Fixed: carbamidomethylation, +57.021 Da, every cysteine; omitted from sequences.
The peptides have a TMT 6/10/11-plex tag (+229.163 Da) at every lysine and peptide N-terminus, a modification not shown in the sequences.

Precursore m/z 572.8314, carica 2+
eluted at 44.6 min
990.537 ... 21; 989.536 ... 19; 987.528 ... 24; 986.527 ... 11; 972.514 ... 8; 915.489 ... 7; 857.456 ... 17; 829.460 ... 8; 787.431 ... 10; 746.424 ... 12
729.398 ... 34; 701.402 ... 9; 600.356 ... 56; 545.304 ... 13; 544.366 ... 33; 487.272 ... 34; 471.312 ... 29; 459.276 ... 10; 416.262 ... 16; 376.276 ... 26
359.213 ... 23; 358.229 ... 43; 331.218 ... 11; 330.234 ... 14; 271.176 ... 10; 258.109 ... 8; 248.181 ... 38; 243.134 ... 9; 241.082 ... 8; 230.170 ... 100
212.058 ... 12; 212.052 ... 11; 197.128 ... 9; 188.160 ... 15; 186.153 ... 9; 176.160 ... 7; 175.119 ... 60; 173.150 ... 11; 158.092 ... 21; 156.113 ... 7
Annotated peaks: 230.170 whole tag | 175.119 y1 | 600.356 b3 | 358.229 b1 | 729.398 b4 | 471.312 b2 | 158.092 y1-17 | 857.456 b5 | 416.262 y3 | 330.234 a1 | 545.304 y4 | 787.431 y6 | 271.176 y2-17 | 701.402 a4 | 829.460 a5
Candidate peptides:
#1 QLEEQLR 98%
Molecular formula: C46[13C]4H86N13[15N]O16 | Precursor error: +2.8 ppm | Measured neutral mass: 1143.648 Da | Stretches of unproven order: none

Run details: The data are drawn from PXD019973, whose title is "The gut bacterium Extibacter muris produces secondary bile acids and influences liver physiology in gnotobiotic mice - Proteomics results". The sample material stems from Mus musculus. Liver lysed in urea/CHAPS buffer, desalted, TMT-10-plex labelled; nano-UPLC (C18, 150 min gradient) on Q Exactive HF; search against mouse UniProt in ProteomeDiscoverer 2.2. Sample details: material: liver. The enzyme used for digestion was trypsin. Spectrometer: Q Exactive HF.